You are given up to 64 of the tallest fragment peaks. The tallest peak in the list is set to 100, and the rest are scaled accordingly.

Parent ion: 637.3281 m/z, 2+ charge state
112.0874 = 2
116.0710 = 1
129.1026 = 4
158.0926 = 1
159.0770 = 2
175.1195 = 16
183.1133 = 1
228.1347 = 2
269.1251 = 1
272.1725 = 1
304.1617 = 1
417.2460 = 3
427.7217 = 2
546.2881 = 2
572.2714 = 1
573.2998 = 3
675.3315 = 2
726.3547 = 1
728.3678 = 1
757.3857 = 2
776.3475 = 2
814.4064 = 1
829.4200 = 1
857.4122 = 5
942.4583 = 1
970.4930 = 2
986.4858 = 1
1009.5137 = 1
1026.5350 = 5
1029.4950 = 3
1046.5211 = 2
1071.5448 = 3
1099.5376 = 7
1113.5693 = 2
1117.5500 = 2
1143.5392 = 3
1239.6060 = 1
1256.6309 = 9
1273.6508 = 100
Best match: INSQREEIER
P(correct): 99%
Calculated monoisotopic mass: 1272.6422 Da; Explained intensity: 79%; Bond coverage: 6 of 9; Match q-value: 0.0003; Source protein: Serine/threonine-protein kinase tousled-like 2 (TLK2, Q86UE8); Measured neutral mass: 1272.642 Da; Stretches of unproven order: I1-N2, S3-R5
Peak labels: [(112.0874, "Imm-R-NH3"), (158.0926, "y1-NH3"), (175.1195, "y1"), (228.1347, "b2"), (304.1617, "y2"), (417.2460, "y3"), (546.2881, "y4"), (572.2714, "y9-NH3(2+)"), (675.3315, "y5"), (728.3678, "b6"), (814.4064, "y6-NH3"), (829.4200, "a7"), (857.4122, "b7"), (942.4583, "y7-NH3"), (970.4930, "b8"), (1029.4950, "y8-NH3"), (1046.5211, "y8"), (1071.5448, "a9"), (1099.5376, "b9"), (1143.5392, "y9-NH3"), (1273.6508, "prec")]

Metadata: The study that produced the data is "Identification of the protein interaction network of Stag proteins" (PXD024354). The sample under study is from Homo sapiens. Recorded for this sample: strain: HCT116 RAD21-mAID-mClover OsTIR1; material: chromatin-bound protein immunoprecipitate. The peptides result from digestion with trypsin. Source instrument: Q Exactive. These are deconvoluted peaks, so an ion of higher charge, the precursor included, can appear at its 1+ m/z.